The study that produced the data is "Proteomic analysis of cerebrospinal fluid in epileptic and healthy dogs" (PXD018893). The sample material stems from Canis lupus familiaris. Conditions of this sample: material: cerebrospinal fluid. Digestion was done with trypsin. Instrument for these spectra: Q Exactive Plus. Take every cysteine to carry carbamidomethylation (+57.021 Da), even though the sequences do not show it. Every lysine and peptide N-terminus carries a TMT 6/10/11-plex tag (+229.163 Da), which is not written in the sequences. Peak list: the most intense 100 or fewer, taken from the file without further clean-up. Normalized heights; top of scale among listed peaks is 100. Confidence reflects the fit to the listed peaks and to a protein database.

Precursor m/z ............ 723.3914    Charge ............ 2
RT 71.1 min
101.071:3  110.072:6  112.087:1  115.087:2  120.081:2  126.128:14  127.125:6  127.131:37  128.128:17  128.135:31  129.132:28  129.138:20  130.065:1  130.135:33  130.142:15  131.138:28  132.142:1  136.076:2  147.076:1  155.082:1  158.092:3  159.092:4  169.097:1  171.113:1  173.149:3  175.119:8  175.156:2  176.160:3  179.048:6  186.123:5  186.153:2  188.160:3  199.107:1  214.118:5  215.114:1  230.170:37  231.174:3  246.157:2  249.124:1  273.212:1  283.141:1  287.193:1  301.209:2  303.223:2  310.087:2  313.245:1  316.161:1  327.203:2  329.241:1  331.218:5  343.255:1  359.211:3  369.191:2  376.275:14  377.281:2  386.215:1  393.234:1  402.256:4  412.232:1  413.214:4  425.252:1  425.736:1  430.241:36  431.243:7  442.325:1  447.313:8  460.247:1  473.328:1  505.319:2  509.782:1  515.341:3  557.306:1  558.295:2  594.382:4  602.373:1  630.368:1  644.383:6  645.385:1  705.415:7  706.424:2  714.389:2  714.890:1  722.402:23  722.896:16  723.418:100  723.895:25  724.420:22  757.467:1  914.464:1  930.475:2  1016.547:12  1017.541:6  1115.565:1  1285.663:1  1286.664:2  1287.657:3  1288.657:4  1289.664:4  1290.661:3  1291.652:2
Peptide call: TALELSGDPTGR
How sure: almost certain, 99%
PTMs: only the fixed ones
Share of listed intensity explained: 52%
Source protein: Phospholipid transfer protein (PLTP, A0A8C0Q570)
Species: Canis lupus
Precursor neutral mass: 1444.768 Da
Residues whose order the peaks leave open: S6-D8, P9-G11
Peak annotations: 112.087 Imm-R-NH3, 126.128 reporter ion, 127.125 reporter ion, 127.131 reporter ion, 128.128 reporter ion, 128.135 reporter ion, 129.132 reporter ion, 129.138 reporter ion, 130.135 reporter ion, 130.142 reporter ion, 131.138 reporter ion, 132.142 reporter ion 13C, 158.092 y1-NH3, 175.119 y1, 215.114 y2-NH3, 230.170 whole tag, 231.174 whole tag 13C, 303.223 a1, 316.161 y3-NH3, 331.218 b1, 402.256 b2, 412.232 y4-H2O, 413.214 y4-NH3, 430.241 y4, 431.243 y4 13C, 515.341 b3, 558.295 y11 2+, 644.383 b4, 645.385 b4 13C, 714.389 precursor-H2O 2+, 714.890 precursor-H2O 2+ 13C, 757.467 b5, 1016.547 b8, 1115.565 y11